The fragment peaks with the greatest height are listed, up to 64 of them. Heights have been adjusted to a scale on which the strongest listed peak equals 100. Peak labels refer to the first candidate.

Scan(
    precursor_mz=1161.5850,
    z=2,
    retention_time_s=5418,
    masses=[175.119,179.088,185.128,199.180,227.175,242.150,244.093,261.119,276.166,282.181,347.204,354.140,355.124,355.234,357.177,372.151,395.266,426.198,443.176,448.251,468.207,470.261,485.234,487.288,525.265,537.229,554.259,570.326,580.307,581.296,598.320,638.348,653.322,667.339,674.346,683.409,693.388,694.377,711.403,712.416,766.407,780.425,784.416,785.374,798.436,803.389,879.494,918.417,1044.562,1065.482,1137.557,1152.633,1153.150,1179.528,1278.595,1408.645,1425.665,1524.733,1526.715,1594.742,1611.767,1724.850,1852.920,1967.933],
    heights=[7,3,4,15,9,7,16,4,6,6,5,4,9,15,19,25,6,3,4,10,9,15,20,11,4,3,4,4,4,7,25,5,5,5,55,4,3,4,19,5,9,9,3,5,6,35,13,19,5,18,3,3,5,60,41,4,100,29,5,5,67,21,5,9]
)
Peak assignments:
- 175.119: y1
- 199.180: a2
- 227.175: b2
- 242.150: int. IQ
- 244.093: int. QD
- 276.166: y2
- 347.204: y3
- 355.234: b3
- 357.177: int. IQD
- 372.151: int. QDQ
- 448.251: y4
- 470.261: b4
- 485.234: int. IQDQ
- 570.326: a5
- 580.307: b5-H2O
- 581.296: b5-NH3
- 598.320: b5
- 674.346: y6
- 683.409: a6
- 693.388: b6-H2O
- 694.377: b6-NH3
- 711.403: b6
- 780.425: b7-H2O
- 785.374: y7-H2O
- 798.436: b7
- 803.389: y7
- 879.494: b8-H2O
- 918.417: y8
- 1044.562: b9
- 1065.482: y9
- 1179.528: y10
- 1278.595: y11
- 1408.645: y12-NH3
- 1425.665: y12
- 1524.733: y13
- 1594.742: y14-NH3
- 1611.767: y14
- 1724.850: y15
- 1852.920: y16
- 1967.933: y17
Candidate sequences: {"IIQDQLSVFVNFDEPETATR": 0.99}
Modified residues: none | Calculated monoisotopic mass: 2321.1539 Da | Precursor error: +0.6 ppm | Bond coverage: 17 of 19 | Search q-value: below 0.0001 | Observed mass: 2321.155 Da | Order not fixed by the main ion series: P15-E16

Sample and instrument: In terms of species, the sample is from Paracoccus denitrificans SD1. The sample: material: cells. The digestion used trypsin. Data were collected with HCD fragmentation on Orbitrap Exploris 480.